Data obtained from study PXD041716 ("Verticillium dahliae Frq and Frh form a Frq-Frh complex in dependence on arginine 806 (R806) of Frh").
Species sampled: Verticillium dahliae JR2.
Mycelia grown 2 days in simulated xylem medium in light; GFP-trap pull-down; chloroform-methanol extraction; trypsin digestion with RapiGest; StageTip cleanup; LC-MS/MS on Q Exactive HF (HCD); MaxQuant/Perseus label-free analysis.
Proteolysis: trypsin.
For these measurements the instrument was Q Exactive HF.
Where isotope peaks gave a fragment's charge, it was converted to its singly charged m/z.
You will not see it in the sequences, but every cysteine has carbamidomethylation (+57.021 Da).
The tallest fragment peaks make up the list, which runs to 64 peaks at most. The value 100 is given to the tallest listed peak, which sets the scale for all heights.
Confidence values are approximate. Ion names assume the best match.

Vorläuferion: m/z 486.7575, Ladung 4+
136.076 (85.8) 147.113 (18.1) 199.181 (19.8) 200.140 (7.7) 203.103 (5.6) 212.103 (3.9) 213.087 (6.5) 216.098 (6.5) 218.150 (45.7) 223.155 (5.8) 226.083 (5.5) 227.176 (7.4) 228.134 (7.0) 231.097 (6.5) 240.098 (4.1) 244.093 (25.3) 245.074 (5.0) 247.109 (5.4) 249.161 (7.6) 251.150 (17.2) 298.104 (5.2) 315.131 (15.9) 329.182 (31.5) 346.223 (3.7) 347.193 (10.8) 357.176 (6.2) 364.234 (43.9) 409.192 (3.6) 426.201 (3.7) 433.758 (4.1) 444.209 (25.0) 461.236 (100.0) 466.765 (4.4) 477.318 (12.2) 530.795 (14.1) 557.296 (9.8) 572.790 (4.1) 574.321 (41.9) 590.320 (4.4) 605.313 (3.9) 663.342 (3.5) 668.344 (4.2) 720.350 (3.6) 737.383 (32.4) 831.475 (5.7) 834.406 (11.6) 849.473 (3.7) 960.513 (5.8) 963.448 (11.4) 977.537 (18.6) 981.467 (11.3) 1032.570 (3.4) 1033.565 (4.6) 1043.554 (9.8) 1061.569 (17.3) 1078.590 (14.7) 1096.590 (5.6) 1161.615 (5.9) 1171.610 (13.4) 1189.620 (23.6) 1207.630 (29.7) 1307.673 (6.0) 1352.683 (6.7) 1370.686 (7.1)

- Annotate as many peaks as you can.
  147.113 = y1 +K, 218.150 = y2 +A, 347.193 = y3 +E, 461.236 = y4 +N, 574.321 = y5 +L, 737.383 = y6 +Y, 227.176 = b2 +IL, 364.234 = b3 +H, 477.318 = b4 +L, 977.537 = b8, 1078.590 = b9 +T, 1207.630 = b10 +E, 1370.686 = b11 +Y, 200.140 = y2-H2O, 329.182 = y3-H2O, 444.209 = y4-NH3, 557.296 = y5-NH3, 720.350 = y6-NH3, 346.223 = b3-H2O, 831.475 = b7-H2O, 960.513 = b8-NH3, 1061.569 = b9-NH3, 530.795 = b9-H2O(2+), 1189.620 = b10-H2O, 1352.683 = b11-H2O, 199.181 = a2, 203.103 = int TE-CO, 213.087 = int TE-H2O, 216.098 = int NE-CO, 223.155 = int LH-CO, 226.083 = int NE-H2O, 228.134 = int LN, 231.097 = int TE, 244.093 = int NE, 251.150 = int LH, 315.131 = int NEA, 357.176 = int LNE, 136.076 = Y immonium

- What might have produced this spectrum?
  ILHLKDEQTEYLNEAK
Probability: 99%

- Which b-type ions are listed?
  b2, b3, b4, b8, b9, b10 and b11.

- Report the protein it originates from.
  Histidine kinase/HSP90-like ATPase domain-containing protein (BJF96_g10073, A0AA44W839), residues 173 to 188; it is shared, with other genes numbering 1.

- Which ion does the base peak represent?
  The ion at m/z 461.236 is y4, corresponding to the last 4 residues (NEAK), charge 1+.